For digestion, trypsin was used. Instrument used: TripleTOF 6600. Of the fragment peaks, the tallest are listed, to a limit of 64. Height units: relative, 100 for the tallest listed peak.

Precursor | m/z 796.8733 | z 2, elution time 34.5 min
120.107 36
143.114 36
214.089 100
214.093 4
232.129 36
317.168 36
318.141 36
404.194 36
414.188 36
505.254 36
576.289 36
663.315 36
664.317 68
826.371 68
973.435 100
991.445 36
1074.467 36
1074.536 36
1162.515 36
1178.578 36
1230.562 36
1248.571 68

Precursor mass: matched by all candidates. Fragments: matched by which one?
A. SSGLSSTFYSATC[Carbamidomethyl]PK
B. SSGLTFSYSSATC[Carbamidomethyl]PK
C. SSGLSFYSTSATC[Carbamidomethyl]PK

Choice A (SSGLSSTFYSATC[Carbamidomethyl]PK).

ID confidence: 99%
Assignments: 214.09 [b3-H2O]; 404.19 [y3]; 414.19 [b5-H2O]; 505.25 [y4]; 576.29 [y5]; 663.32 [y6]; 826.37 [y7]; 973.44 [y8]; 1074.47 [y9]; 1230.56 [y11-H2O]; 1248.57 [y11]